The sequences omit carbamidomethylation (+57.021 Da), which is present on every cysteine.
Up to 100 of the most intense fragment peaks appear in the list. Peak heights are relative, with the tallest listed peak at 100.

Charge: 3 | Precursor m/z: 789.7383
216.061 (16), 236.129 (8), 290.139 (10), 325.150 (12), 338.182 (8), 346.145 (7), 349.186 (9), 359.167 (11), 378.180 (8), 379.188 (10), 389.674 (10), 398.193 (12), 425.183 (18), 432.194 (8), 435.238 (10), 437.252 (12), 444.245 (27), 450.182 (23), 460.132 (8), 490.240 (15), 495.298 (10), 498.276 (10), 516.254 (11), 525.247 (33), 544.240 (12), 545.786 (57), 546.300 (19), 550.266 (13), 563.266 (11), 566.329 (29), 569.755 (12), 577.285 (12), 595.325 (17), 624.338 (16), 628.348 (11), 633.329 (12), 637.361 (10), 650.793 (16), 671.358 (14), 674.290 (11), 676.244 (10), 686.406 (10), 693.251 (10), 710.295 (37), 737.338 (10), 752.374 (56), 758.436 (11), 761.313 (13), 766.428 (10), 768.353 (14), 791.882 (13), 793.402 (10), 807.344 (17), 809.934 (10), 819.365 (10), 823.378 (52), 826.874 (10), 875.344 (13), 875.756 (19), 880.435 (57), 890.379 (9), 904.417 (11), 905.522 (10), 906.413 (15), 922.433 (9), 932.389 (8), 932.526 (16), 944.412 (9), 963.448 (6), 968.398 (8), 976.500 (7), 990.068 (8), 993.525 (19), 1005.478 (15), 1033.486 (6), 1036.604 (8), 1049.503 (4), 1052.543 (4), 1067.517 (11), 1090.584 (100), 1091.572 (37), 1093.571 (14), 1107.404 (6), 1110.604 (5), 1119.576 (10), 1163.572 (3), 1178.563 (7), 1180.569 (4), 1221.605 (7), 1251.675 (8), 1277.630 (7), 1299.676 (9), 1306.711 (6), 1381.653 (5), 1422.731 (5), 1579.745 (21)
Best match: NFYGGNGIVGAQVPLGAGVAFACK [highly likely]
Formula: C107H163N29O30S | Calculated monoisotopic mass: 2366.1841 Da | Mass error: +3.8 ppm | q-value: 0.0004 | Organism: Mus musculus | Measured neutral mass: 2366.193 Da | Order taken from the database: N1-Y3, G4-G7, G10-Q12, G16-A17, G18-A20, A22-K24
Peak assignments: y3 = 378.180; y4 = 525.247; y7 = 752.374; y9 = 880.435; y10 = 993.525; y11 = 1090.584; y11++ = 545.786; y12++ = 595.325; b3 = 425.183; b7 = 710.295; b8 = 823.378; b9 = 922.433; b12 = 1178.563; b13 = 1277.630; y5-NH3++ = 290.139; y10-NH3 = 976.500; b7-NH3 = 693.251; b9-H2O = 904.417; b11-NH3 = 1033.486; internal-AFAC = 450.182

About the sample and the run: Organism: Mus musculus. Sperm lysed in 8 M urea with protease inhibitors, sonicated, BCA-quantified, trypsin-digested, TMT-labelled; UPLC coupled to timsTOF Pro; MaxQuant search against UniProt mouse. Sample conditions: material: sperm from caudal epididymis; time: 8 weeks old; multiplexed genotypes: Tmem232 knockout and wild type. enzyme=trypsin. Spectra from timsTOF Pro. Processing: isotope clusters collapsed and converted to charge 1; other peaks left as measured.